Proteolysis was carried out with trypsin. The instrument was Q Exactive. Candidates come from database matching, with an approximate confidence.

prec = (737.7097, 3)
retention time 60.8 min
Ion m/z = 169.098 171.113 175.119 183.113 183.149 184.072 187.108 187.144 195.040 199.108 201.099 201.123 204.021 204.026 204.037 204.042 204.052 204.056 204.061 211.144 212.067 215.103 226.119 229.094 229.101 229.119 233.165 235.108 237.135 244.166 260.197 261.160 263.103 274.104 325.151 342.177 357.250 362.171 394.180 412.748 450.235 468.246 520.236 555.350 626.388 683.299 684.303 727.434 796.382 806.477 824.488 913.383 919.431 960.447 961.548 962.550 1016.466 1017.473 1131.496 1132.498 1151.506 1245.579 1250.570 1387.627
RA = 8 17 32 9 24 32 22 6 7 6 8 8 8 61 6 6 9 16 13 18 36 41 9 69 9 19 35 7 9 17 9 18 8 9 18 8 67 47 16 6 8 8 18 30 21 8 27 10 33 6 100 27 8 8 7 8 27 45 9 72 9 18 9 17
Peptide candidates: {"VDFLGC[Carbamidomethyl]SKDEVHPTAPTPLK": 0.99}
Mass error: +1.4 ppm
Neutral mass: 2210.107 Da
Matched peaks: a2 at 187.108; b2 at 215.103; y2 at 260.197; y3 at 357.250; b3 at 362.171; y8 2+ at 412.748; int(PTAPT) at 468.246; y5 at 555.350; y6 at 626.388; y7 at 727.434; y8-H2O at 806.477; y8 at 824.488; b17-NH3 2+ at 919.431; y9 at 961.548; y9 M+1 at 962.550; b10 at 1151.506; b11 at 1250.570; b12 at 1387.627
Likely interfering peptide: NNLDGYLYSEER/2 at m/z 736.84, with y1 at 175.119; b2 at 229.094; b3 at 342.177; y4 at 520.236; y5 at 683.299; y6 at 796.382; y8 at 1016.466; y9 at 1131.496